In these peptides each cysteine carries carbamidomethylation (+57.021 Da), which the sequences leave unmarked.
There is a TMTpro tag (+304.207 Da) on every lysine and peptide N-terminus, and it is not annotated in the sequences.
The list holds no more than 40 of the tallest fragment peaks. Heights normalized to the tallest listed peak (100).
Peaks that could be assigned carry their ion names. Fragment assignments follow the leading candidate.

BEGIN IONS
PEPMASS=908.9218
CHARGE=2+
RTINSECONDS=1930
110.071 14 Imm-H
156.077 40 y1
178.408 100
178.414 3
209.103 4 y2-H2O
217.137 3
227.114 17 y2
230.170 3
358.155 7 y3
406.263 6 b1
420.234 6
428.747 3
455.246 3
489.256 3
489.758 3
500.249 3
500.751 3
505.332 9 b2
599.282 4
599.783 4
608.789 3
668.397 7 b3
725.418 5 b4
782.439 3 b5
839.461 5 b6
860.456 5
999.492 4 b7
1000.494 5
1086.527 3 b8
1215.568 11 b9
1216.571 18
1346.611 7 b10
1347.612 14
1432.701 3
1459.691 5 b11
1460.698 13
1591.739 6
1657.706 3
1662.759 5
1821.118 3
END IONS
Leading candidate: TVYGGGCSEMLMAH
Posterior probability: 99%
Modifications: only the fixed ones | Formula: C70[13C]7H122N18[15N]2O24S3 | Theoretical neutral mass: 1815.8279 Da | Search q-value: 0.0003 | Protein match: T-complex protein 1 subunit beta (CCT2, P78371) | Protein positions: 406-419 | Cleavage: one end was not made by the enzyme | Order taken from the database: none

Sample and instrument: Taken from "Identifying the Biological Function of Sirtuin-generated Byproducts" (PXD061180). Origin (species): Homo sapiens. The sample was digested using trypsin. Fragmentation: HCD; instrument: Orbitrap Fusion Lumos.